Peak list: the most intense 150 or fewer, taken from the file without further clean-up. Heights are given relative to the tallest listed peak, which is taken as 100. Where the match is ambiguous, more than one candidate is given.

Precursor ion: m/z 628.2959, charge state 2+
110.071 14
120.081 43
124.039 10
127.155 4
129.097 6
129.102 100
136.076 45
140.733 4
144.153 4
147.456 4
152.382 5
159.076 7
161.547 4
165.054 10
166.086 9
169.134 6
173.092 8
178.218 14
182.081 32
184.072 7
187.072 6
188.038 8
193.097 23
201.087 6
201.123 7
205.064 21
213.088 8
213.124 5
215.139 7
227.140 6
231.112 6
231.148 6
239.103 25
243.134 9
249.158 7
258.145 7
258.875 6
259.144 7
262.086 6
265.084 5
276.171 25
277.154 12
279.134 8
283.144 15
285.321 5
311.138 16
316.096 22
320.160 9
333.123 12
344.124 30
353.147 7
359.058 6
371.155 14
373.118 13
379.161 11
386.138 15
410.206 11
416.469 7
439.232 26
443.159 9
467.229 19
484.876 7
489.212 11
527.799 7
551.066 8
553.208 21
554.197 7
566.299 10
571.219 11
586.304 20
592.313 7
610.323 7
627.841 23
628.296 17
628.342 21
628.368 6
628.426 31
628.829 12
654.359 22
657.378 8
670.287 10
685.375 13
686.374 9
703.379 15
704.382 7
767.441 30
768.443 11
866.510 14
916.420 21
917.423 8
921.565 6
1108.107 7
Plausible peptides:
- FKYFVQGM(ox)GY, probability 0.99
Modifications: oxidation on M8 | Elemental formula: C61H82N12O15S | Theoretical neutral mass: 1254.5743 Da | Mass error: +2.3 ppm | Bond coverage: 8 of 9 | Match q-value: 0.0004 | Order not fixed by the main ion series: F1-K2
Peak identities: 120.081 is immonium F, 136.076 is immonium Y, 182.081 is y1, 239.103 is y2, 259.144 is b2-NH3, 262.086 is internal GM(ox)G, 276.171 is b2, 333.123 is internal QGM(ox), 379.161 is y4-CH4SO, 386.138 is y3, 410.206 is internal YFV, 439.232 is b3, 443.159 is y4, 554.197 is y5-NH3, 571.219 is y5, 586.304 is b4, 628.296 is precursor(2+), 657.378 is a5, 670.287 is y6, 685.375 is b5, 686.374 is b5 M+1, 916.420 is y8-CH4SO, 917.423 is y8-CH4SO M+1

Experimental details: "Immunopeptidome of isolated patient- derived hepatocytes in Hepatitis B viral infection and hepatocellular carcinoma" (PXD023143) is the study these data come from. Species sampled: Homo sapiens. Experimental condition: extract: HLA-I bound peptides (immunoprecipitation). Measurement was carried out with no protease digestion. Tandem mass spectra were obtained on Orbitrap Fusion Lumos by means of HCD fragmentation.